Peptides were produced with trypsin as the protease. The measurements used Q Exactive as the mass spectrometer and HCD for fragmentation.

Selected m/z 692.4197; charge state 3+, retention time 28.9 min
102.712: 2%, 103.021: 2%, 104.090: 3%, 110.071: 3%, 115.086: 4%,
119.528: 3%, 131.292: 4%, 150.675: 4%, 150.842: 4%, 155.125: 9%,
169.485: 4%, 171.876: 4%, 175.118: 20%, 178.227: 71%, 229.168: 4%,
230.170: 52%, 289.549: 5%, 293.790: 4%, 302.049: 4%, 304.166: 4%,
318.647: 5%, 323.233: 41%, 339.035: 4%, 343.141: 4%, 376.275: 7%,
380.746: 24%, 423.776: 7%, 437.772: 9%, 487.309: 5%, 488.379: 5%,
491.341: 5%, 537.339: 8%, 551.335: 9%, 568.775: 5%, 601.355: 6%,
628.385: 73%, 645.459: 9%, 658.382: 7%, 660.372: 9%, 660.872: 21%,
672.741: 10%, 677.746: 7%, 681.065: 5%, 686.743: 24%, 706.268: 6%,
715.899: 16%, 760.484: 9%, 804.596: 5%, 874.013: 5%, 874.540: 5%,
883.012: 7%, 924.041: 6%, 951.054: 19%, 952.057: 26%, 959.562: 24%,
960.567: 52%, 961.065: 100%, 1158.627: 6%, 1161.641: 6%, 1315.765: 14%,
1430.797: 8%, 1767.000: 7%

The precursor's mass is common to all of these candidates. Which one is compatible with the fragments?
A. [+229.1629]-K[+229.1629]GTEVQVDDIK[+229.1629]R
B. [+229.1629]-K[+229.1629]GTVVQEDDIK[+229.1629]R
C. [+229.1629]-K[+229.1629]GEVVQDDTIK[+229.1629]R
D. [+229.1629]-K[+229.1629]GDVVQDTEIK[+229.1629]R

It is A, [+229.1629]-K[+229.1629]GTEVQVDDIK[+229.1629]R.

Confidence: high
Fragment ions:
- y1, 175.12
- whole tag, 230.17
- y3(2+), 323.23
- y4(2+), 380.75
- b4(2+), 437.77
- b5(2+), 487.31
- b6(2+), 551.34
- y8(2+), 601.36
- y3, 645.46
- b8(2+), 658.38
- precursor-NH3(3+), 686.74
- b9(2+), 715.90
- y4, 760.48
- b4, 874.54
- b11(2+), 951.05
- b8, 1315.77
- b9, 1430.80